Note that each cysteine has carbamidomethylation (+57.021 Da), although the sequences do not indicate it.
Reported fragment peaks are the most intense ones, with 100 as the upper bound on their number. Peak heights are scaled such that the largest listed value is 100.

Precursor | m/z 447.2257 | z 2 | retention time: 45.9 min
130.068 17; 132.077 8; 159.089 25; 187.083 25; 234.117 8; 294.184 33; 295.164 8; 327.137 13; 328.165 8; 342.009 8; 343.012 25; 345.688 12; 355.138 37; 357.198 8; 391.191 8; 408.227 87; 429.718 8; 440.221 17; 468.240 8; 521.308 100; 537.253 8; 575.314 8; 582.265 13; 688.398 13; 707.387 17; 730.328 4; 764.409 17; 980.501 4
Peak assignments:
- y2, 294.184
- y3, 408.227
- y4, 521.308
- y5, 707.387
- y6, 764.409
- y5-NH3++, 345.688
- b3-H2O, 355.138
- b5-H2O, 582.265
- immonium W, 159.089
Interpretation: EGWLNFK
Confidence: 0.99
Chemical formula: C43H60N10O11
Mass error: -8.3 ppm
Intensity explained: 62%
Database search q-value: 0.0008
Measured neutral mass: 892.437 Da
Stretches of unproven order: F6-K7

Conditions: Protease: trypsin.